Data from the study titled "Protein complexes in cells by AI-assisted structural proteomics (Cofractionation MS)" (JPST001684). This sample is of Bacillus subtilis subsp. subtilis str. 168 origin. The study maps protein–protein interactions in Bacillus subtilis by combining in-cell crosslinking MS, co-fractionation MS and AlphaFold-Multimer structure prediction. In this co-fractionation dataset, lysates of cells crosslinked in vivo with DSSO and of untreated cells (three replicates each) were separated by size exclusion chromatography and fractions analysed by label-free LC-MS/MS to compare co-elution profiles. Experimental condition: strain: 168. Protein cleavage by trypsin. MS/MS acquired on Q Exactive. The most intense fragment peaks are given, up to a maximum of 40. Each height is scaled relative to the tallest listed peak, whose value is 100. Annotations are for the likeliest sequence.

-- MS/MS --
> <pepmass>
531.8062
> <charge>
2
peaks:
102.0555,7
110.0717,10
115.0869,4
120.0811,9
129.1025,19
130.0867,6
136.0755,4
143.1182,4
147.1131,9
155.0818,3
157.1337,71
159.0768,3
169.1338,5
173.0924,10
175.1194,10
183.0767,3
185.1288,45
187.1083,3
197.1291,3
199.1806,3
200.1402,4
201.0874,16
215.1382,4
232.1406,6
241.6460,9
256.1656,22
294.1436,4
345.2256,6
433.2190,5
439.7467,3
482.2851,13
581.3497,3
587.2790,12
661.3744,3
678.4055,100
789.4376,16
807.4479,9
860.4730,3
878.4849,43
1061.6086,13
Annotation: imm E at 102.0555, imm H at 110.0717, a2 at 157.1337, int. PV-CO at 169.1338, int. AE-CO at 173.0924, y1 at 175.1194, int. AE-H2O at 183.0767, b2 at 185.1288, int. PV at 197.1291, int. AE at 201.0874, y2 at 232.1406, b3 at 256.1656, y3 at 345.2256, y8^2 at 439.7467, y4 at 482.2851, y5 at 581.3497, y6-NH3 at 661.3744, y6 at 678.4055, y7-H2O at 789.4376, y7 at 807.4479, y8-H2O at 860.4730, y8 at 878.4849
Leading candidate: AIAEPVHIGR 99%
PTMs: none | Error: -0.3 ppm | Source protein: Putative esterase ComA2 (yuxO, P14205) | Order not shown by the fragments: A1-I2